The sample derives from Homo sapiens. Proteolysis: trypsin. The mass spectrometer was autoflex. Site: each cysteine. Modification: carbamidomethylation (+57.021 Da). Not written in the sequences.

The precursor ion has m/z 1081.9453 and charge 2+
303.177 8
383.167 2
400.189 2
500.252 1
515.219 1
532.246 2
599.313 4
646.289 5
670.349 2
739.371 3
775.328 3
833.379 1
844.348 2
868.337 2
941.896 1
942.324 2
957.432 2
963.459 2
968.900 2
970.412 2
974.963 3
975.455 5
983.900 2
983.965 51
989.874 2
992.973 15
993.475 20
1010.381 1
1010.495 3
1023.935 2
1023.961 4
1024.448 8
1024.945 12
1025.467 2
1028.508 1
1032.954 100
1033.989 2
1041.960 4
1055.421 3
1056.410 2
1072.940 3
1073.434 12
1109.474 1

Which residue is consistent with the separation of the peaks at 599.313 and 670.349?
A difference of 71.036 is observed; it matches alanine (A), residue mass 71.037.

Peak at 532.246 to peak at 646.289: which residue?
The gap equals 114.043 and corresponds to asparagine (N), which has a residue mass of 114.043.

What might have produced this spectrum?
KGNEAVAS[+79.9663]RDLS[+79.9663]ENNDQR (confidence 0.99)

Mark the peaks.
303.177 (y2), 400.189 (y3-H2O), 515.219 (y4-NH3), 532.246 (y4), 599.313 (b6), 646.289 (y5), 670.349 (b7), 739.371 (b8-H3PO4), 775.328 (y6), 844.348 (y7-H3PO4), 942.324 (y7), 957.432 (y8-H3PO4), 968.900 (y17-H3PO4++), 1010.495 (b10-H3PO4), 1032.954 (precursor-H3PO4++), 1055.421 (y8), 1072.940 (precursor-H2O++), 1073.434 (precursor-NH3++)

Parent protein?
Golgi membrane protein 1 (GOLM1, Q8NBJ4), residues 180 to 197.

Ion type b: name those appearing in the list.
b6 and b7.